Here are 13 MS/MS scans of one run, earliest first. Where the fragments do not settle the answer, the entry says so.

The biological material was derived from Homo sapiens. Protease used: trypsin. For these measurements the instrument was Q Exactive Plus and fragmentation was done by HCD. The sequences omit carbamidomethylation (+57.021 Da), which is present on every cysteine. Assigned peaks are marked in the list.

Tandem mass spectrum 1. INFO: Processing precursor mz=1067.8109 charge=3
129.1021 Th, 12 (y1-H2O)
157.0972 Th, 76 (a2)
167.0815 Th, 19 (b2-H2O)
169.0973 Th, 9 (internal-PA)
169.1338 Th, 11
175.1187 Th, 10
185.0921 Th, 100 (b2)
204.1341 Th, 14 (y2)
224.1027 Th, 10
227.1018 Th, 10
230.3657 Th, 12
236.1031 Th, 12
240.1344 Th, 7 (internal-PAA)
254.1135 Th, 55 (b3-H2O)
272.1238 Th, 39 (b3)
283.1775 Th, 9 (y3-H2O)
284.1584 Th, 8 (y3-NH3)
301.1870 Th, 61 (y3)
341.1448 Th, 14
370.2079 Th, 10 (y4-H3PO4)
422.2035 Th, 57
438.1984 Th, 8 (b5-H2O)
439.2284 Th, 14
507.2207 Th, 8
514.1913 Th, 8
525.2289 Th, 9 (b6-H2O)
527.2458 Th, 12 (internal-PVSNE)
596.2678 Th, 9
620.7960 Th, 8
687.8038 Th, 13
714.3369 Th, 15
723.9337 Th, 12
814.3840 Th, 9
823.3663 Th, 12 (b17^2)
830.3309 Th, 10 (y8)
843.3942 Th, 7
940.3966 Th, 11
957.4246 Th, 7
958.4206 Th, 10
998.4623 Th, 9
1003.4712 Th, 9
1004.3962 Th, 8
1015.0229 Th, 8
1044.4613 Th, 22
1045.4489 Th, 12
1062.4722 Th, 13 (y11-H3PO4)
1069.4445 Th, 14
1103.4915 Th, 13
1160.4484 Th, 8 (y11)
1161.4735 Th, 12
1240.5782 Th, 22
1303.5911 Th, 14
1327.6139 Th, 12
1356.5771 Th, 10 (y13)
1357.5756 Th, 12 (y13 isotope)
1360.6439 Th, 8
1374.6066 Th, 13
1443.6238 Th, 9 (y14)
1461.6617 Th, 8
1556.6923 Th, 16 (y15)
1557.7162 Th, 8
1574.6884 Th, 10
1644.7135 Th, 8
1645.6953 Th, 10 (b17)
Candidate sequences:
1. SPSPSSPAAVNHHSSSDISPVSNESTSSS[Phospho]PGK - 60%
2. SPSPSSPAAVNHHSSSDISPVSNEST[Phospho]SSSPGK - 10%
3. SPSPSSPAAVNHHSSSDISPVSNES[Phospho]TSSSPGK - 5%
4. SPSPSSPAAVNHHSSSDISPVSNESTS[Phospho]SSPGK - 5%
Too few site-determining ions to place the modification firmly.

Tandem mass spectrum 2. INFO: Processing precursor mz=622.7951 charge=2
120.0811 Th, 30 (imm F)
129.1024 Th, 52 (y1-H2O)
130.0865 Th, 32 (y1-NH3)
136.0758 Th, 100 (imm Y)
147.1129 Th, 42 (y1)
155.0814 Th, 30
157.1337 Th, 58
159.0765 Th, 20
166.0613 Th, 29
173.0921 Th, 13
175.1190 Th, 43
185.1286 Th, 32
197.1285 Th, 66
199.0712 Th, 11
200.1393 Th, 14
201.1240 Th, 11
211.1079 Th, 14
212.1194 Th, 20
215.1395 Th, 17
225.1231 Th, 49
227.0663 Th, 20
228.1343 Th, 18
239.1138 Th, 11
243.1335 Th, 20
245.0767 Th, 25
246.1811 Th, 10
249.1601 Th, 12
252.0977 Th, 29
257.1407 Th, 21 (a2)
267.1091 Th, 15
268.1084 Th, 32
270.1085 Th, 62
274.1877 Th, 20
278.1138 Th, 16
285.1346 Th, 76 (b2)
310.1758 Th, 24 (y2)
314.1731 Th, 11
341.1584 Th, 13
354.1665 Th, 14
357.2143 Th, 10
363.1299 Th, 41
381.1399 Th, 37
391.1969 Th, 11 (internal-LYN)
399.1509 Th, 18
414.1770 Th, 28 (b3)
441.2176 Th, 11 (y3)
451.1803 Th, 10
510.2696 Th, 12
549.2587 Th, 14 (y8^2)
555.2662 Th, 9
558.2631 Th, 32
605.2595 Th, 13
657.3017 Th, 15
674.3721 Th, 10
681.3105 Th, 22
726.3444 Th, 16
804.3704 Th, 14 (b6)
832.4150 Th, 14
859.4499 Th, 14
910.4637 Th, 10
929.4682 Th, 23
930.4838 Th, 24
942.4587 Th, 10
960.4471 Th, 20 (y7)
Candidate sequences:
1. FHELYNMYK - 99%

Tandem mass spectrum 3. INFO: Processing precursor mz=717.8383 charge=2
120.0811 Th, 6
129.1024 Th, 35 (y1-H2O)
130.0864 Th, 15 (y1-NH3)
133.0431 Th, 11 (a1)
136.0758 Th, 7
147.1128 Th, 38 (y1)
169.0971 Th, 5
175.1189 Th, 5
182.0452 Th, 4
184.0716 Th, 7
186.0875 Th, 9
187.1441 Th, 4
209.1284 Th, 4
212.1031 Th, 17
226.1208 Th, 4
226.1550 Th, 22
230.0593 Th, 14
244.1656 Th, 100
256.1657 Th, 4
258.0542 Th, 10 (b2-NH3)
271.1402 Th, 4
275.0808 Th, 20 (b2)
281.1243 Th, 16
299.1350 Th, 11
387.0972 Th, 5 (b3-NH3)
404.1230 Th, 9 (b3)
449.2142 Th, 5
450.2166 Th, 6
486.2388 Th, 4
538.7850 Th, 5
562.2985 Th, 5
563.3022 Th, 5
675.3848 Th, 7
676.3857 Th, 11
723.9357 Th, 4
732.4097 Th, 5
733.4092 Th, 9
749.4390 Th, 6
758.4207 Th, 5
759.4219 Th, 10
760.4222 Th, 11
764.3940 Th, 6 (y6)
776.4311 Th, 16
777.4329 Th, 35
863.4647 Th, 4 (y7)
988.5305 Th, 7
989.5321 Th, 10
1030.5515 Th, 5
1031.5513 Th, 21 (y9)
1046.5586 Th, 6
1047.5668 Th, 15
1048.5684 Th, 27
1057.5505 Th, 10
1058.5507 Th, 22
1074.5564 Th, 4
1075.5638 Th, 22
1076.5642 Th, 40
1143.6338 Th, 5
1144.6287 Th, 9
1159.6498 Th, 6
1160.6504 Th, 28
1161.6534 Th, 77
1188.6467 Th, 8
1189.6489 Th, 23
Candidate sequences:
1. CNEPAVW[Dioxidation]SQLAK - 35%

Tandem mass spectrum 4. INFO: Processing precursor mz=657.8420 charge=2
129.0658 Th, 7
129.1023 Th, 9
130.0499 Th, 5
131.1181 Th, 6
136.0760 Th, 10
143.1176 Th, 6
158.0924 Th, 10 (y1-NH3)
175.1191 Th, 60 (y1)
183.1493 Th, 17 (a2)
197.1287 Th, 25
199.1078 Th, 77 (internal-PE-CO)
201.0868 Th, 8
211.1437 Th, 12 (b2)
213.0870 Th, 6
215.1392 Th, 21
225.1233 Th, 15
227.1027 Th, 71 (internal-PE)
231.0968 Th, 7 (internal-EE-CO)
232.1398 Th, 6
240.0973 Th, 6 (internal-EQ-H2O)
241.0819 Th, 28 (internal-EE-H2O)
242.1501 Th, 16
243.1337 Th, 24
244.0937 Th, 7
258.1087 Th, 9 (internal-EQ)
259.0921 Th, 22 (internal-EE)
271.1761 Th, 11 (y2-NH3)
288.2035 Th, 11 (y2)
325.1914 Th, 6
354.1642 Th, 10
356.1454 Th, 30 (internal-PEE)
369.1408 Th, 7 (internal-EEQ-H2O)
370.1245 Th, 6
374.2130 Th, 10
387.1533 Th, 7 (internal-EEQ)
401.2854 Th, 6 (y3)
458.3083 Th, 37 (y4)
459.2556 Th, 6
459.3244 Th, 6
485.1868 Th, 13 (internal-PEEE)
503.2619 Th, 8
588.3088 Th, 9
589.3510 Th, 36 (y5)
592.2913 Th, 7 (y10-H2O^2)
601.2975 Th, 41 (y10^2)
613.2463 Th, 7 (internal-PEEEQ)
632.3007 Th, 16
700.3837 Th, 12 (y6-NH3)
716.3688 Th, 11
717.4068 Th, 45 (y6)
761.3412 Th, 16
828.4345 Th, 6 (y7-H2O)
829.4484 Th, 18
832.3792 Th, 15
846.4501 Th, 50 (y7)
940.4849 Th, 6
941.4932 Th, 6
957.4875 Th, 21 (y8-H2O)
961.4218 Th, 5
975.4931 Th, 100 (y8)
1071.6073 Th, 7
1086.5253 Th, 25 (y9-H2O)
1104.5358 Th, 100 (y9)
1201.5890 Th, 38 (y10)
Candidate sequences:
1. IPEEEQMGLLR - 99%

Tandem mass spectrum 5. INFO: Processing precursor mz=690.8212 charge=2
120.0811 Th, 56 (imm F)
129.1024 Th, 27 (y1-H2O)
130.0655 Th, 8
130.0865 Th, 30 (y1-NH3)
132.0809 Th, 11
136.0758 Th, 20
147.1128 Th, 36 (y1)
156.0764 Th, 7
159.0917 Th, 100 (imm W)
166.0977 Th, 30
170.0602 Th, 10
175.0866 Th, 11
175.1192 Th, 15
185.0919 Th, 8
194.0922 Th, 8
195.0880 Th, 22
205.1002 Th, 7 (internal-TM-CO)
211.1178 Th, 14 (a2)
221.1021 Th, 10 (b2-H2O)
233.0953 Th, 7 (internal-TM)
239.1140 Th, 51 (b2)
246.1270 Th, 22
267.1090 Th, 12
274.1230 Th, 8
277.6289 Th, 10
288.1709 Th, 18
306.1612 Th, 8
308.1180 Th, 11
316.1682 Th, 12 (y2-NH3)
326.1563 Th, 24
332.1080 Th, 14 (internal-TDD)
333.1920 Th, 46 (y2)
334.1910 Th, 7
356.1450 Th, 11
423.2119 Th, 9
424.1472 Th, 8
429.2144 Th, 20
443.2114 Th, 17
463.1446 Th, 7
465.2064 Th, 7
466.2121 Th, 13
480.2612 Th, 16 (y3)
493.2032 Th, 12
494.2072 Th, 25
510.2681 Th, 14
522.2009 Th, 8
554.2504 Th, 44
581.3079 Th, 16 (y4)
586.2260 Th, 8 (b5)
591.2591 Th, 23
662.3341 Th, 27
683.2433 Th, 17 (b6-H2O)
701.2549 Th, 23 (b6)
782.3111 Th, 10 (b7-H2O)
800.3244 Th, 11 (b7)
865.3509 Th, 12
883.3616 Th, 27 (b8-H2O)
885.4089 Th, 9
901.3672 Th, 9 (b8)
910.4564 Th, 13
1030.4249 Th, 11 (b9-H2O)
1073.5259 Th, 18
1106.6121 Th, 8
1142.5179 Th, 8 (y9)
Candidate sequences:
1. HTMTDDVTFWK - 99%

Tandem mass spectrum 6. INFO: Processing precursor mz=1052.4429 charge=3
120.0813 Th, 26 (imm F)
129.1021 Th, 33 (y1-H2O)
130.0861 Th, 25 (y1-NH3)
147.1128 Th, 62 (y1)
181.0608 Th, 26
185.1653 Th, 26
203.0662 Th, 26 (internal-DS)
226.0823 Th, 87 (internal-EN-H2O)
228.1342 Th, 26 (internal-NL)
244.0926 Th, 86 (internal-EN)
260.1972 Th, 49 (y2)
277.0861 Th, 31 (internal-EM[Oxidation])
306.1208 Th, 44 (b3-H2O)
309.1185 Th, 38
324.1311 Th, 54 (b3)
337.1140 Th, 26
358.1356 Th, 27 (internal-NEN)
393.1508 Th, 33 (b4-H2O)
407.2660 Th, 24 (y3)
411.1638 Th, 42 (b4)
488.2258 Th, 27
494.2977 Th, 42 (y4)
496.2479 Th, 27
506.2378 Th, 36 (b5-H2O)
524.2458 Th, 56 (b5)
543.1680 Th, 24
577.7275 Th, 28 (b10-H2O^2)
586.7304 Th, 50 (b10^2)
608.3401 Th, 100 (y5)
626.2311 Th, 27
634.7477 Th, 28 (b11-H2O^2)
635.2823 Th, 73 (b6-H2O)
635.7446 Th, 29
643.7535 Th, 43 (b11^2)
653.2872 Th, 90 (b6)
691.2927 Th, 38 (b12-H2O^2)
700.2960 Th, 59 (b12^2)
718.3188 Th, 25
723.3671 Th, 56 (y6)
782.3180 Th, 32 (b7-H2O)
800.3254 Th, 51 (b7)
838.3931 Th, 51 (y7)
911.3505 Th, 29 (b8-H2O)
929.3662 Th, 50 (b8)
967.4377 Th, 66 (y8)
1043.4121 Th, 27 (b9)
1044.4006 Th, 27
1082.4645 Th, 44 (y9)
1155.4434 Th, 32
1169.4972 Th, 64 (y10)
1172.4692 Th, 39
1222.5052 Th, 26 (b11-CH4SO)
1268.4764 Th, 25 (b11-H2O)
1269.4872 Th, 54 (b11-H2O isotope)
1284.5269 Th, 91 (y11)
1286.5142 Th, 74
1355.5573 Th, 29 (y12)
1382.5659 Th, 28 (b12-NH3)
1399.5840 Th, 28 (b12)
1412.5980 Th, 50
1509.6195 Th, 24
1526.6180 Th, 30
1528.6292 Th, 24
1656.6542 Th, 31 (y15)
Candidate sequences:
1. EGHSLEM[Oxidation]ENENLVEN[Deamidated]GADSDEDDNSFLK with an M+1 precursor - 60%
2. EGHSLEM[Oxidation]ENENLVENGADSDEDDNSFLK with an M+2 precursor - 25%
The 1 Da shift has two readings: isotope or deamidation.

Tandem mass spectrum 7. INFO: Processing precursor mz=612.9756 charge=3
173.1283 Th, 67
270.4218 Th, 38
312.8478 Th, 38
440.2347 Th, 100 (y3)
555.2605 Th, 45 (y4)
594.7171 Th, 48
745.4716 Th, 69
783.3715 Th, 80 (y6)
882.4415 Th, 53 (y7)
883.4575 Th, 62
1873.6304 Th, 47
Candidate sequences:
1. QQELDDLLVDLDHQR - 90%

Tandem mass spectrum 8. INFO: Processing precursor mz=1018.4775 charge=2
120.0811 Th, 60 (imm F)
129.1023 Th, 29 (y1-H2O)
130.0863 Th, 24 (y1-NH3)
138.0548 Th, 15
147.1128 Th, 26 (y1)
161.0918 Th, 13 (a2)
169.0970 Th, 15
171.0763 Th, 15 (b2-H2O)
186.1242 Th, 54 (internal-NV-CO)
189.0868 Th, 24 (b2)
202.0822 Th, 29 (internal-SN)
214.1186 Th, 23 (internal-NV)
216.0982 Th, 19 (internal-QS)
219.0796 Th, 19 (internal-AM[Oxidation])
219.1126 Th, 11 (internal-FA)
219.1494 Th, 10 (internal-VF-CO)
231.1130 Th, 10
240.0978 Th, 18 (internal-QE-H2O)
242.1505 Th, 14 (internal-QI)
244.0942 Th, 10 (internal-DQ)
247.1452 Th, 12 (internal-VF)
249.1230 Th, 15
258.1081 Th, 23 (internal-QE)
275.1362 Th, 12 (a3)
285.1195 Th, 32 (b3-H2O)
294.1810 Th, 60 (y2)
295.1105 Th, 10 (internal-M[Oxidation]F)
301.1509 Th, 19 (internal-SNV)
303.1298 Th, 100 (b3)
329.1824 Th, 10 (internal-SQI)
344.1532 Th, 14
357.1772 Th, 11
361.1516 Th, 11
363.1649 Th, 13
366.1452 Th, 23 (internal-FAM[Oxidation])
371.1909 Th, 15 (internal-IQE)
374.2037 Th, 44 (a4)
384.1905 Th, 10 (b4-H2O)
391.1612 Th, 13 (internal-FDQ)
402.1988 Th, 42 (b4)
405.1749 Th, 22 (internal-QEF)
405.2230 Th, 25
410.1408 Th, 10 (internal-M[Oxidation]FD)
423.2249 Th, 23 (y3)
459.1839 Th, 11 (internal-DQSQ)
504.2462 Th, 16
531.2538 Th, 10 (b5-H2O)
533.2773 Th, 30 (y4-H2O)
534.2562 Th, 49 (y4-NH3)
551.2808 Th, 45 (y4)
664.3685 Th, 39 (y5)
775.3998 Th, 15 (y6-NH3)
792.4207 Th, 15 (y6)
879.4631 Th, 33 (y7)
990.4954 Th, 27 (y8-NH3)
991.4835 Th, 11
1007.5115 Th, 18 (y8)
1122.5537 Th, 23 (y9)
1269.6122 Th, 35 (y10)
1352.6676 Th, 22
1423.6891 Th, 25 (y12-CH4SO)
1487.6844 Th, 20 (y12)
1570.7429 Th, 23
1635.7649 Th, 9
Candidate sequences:
1. TSNVFAM[Oxidation]FDQSQIQEFK - 99%

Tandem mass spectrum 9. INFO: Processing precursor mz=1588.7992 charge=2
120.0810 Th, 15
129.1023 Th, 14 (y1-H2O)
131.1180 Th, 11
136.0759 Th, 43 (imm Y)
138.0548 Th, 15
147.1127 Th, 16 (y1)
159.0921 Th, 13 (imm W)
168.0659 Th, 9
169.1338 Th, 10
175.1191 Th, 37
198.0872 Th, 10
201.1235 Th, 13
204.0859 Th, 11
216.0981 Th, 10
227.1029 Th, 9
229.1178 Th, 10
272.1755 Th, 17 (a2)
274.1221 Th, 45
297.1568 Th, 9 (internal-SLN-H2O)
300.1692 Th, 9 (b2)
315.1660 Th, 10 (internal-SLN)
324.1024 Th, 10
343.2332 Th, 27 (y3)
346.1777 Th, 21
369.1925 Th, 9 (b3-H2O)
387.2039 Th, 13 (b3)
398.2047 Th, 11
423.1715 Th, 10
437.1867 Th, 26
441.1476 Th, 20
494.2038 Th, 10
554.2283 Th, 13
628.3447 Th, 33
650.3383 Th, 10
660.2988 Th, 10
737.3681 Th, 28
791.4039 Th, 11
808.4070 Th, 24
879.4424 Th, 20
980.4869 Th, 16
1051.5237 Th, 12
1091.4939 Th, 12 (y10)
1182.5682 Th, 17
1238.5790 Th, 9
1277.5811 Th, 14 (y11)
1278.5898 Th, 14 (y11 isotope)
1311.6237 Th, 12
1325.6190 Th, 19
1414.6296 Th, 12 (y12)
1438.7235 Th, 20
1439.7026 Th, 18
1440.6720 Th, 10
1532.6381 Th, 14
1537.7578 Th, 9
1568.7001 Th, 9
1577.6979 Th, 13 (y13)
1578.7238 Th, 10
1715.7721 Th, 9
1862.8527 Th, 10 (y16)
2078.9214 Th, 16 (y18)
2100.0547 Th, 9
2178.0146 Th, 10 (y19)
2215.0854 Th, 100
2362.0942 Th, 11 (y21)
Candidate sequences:
1. WISLNTVALVTDN[Deamidated]AVYHWSMEGESQPVK with an M+1 precursor - 80%
2. WISLNTVALVTDNAVYHWSMEGESQPVK with an M+2 precursor - 10%
The 1 Da shift has two readings: isotope or deamidation.

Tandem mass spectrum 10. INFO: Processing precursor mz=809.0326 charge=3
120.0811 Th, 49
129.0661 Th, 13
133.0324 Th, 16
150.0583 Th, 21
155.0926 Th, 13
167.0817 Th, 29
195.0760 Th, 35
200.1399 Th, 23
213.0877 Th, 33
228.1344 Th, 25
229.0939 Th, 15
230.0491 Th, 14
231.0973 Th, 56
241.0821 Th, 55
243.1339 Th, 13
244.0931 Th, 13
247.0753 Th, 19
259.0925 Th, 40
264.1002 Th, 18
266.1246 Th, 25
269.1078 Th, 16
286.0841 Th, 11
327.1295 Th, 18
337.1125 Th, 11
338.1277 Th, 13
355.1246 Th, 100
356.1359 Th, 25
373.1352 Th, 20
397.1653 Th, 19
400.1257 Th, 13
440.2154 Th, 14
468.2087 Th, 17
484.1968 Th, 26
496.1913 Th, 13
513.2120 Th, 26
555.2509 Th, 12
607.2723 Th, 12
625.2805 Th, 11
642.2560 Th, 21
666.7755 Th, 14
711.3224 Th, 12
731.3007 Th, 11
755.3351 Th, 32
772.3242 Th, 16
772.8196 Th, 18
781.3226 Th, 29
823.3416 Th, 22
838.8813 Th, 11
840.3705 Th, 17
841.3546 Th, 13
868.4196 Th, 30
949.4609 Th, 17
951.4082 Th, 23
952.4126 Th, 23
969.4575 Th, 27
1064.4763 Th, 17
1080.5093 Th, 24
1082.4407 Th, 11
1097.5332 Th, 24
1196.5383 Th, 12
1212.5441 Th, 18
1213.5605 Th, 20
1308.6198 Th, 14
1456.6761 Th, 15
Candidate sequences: no reliable match

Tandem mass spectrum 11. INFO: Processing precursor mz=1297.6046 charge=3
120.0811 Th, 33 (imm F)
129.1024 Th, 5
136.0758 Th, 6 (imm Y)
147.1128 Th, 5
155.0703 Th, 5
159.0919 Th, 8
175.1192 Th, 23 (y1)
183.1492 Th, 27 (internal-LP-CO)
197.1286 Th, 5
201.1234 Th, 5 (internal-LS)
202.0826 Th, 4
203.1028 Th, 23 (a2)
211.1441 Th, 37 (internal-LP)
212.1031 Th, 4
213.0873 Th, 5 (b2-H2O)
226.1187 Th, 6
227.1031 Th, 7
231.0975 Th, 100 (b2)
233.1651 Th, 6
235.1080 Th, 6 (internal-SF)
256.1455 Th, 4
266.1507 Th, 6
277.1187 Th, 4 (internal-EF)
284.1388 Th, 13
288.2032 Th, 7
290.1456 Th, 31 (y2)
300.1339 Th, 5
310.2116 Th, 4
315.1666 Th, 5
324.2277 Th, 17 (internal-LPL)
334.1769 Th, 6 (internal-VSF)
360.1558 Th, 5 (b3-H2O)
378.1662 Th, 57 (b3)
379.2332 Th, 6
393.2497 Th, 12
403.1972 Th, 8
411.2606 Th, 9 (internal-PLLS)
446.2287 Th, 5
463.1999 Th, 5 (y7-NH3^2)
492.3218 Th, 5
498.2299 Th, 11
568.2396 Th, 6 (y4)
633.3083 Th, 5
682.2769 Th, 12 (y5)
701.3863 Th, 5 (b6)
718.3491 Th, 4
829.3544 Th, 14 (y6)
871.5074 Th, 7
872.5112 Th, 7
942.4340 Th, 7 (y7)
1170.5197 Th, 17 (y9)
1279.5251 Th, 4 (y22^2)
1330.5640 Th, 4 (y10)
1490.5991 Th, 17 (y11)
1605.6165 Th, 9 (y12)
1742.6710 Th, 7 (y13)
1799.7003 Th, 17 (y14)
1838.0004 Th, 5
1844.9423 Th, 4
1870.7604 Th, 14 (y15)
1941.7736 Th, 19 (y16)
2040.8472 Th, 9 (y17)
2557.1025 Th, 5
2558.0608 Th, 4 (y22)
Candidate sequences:
1. TEFLPLLSVSFVSEN[Deamidated]SVVAAGHDCCPMLFNYDDR - 70%
2. TEFLPLLSVSFVSENSVVAAGHDCCPMLFNYDDR with an M+1 precursor - 20%
The 1 Da shift has two readings: isotope or deamidation.

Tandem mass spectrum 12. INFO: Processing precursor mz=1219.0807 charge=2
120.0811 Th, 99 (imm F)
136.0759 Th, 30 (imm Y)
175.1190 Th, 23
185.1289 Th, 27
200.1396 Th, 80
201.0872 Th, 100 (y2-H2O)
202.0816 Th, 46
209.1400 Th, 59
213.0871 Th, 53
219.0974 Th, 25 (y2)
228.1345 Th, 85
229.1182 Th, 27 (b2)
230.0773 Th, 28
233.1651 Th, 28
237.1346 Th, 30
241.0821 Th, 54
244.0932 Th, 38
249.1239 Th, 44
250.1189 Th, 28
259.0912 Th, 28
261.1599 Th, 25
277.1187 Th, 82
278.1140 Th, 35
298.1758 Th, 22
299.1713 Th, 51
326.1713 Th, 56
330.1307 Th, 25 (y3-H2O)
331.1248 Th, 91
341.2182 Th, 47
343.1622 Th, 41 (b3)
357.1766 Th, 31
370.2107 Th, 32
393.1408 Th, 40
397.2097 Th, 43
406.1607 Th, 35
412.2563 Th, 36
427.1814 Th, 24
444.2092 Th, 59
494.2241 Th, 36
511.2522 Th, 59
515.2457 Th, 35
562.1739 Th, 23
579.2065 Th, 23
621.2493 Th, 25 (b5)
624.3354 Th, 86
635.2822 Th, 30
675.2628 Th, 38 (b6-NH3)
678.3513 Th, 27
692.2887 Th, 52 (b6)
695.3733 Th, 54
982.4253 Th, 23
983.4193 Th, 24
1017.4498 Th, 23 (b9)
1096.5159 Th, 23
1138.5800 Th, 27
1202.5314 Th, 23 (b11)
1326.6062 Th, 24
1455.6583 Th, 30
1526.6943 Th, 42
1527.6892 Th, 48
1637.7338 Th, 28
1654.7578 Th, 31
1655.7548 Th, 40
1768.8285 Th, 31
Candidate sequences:
1. LDNYDAPDIANIAISNELFEEA - 90%

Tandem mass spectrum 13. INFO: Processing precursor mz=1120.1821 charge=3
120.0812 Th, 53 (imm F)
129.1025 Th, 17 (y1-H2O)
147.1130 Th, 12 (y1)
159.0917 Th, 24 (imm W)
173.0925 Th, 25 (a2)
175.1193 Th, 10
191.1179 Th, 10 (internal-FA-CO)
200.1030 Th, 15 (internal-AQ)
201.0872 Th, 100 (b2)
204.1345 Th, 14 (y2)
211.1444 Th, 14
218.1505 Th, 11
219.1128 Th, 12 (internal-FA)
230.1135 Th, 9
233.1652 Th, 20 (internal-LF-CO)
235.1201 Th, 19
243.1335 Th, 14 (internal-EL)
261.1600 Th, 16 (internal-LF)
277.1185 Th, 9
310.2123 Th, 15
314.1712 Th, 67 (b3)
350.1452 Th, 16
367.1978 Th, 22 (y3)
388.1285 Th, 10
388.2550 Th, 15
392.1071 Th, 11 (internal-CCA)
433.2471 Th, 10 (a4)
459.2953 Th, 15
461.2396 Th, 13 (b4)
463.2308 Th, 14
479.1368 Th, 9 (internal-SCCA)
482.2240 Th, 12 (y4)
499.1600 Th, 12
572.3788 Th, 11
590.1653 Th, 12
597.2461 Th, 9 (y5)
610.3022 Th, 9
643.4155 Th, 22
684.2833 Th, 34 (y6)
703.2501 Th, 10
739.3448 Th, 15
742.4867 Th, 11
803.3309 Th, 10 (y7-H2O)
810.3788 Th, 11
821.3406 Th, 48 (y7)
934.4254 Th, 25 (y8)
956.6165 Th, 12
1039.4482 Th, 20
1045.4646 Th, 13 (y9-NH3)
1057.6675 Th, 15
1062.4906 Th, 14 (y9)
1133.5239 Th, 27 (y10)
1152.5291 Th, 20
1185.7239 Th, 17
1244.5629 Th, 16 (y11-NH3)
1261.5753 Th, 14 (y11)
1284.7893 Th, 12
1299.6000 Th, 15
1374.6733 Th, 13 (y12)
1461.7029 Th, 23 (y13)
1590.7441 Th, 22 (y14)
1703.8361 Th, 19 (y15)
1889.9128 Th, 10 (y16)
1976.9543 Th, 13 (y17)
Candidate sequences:
1. AELFAQSCCALESWLESLQAQLHSDDYGK with an M+2 precursor - 95%